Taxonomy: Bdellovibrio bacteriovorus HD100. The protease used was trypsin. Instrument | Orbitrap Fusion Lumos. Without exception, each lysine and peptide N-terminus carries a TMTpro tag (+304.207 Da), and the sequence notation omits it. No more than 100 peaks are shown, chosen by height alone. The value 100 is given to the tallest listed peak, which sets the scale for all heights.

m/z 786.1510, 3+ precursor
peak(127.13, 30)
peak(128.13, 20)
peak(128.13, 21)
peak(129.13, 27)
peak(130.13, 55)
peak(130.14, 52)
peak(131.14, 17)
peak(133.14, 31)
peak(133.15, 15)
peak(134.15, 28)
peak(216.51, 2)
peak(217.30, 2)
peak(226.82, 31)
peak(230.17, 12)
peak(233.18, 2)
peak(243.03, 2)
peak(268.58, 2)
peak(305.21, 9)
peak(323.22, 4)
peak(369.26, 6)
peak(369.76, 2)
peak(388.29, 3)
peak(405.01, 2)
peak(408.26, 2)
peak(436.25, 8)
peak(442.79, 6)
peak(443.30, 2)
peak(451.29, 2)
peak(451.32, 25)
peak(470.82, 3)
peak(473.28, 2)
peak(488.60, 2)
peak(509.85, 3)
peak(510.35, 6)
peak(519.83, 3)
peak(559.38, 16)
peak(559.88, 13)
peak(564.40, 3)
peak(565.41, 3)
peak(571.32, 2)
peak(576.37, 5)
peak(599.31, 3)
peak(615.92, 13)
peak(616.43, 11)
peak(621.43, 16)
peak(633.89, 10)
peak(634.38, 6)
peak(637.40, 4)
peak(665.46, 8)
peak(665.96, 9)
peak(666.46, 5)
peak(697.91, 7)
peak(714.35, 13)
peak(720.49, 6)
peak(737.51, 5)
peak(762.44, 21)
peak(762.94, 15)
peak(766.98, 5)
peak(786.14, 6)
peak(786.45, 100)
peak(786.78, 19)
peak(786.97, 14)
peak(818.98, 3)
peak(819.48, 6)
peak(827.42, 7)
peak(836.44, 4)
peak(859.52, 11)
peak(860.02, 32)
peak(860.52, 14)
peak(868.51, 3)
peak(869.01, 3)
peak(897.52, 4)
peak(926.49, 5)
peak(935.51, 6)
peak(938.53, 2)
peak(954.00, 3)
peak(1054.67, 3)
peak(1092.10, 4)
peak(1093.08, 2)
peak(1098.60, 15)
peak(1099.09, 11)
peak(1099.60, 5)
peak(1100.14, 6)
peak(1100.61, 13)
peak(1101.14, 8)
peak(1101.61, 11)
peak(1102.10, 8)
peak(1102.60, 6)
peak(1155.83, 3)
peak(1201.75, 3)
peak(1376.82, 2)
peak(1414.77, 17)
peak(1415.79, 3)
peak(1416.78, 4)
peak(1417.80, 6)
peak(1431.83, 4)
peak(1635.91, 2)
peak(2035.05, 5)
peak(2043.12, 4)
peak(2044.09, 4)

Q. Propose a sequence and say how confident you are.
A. KFPGIDQELVGIK (0.99)

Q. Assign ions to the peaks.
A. [(127.13, "reporter"), (128.13, "reporter"), (128.13, "reporter"), (129.13, "reporter"), (130.13, "reporter"), (130.14, "reporter"), (131.14, "reporter"), (133.14, "reporter"), (133.15, "reporter"), (134.15, "reporter"), (305.21, "whole tag"), (369.26, "b1^2"), (369.76, "b1^2+i"), (442.79, "b2^2"), (443.30, "b2^2+i"), (451.32, "y1"), (519.83, "b4^2"), (564.40, "y2"), (576.37, "b5^2"), (621.43, "y3"), (633.89, "b6^2"), (697.91, "b7^2"), (720.49, "y4"), (737.51, "b1"), (762.44, "b8^2"), (762.94, "b8^2+i"), (818.98, "b9^2"), (868.51, "b10^2"), (869.01, "b10^2+i"), (1376.82, "b7-H2O")]
Looks chimeric with: MYDIVTEFNGKK, 3+, precursor 786.45. Ions: b2 599.31, b3 714.35, b4 827.42, b5 926.49, y5 1201.75, y7 1431.83